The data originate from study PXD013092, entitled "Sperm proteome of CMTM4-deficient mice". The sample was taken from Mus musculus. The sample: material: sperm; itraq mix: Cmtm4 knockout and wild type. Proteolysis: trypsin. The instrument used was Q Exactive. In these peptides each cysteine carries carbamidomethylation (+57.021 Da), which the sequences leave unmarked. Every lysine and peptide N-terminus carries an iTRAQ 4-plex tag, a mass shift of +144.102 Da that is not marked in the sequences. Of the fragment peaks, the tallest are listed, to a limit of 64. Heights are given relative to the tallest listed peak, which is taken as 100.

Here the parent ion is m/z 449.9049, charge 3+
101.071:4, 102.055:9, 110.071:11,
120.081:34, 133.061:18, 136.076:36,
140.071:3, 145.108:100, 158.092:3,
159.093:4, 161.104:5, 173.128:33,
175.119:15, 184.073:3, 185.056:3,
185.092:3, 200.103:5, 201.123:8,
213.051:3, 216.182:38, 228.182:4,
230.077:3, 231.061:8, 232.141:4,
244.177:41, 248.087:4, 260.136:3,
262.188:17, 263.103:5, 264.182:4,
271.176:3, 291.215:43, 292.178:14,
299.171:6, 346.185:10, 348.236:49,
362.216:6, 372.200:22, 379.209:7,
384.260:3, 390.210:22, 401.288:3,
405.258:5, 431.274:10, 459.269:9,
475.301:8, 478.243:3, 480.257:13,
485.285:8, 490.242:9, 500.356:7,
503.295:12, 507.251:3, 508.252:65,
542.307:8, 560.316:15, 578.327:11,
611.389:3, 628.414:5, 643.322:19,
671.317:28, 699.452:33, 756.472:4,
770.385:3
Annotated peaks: y1 +K = 291.215 | y2 +G = 348.236 | y4 +ET = 578.327 | b1 +F = 292.178 | b2 +S = 379.209 | b3 +E = 508.252 | b4 +Y = 671.317 | b5 +V = 770.385 | y3-H2O = 431.274 | y4-H2O = 560.316 | b3-H2O = 490.242 | a1 = 264.182 | a3 = 480.257 | a4 = 643.322 | imm E = 102.055 | imm F = 120.081 | imm Y = 136.076 | cleaved tag = 145.108
Candidate: FSEYVETGK
Reliability: 99%
Theoretical neutral mass: 1346.6962 Da
Error: -2.4 ppm
Bonds covered: 7 of 8
Protein: Cilia- and flagella-associated protein 251 (Cfap251, E9Q743)
Organism: Mus musculus
Observed mass: 1346.693 Da
Order not shown by the fragments: E6-T7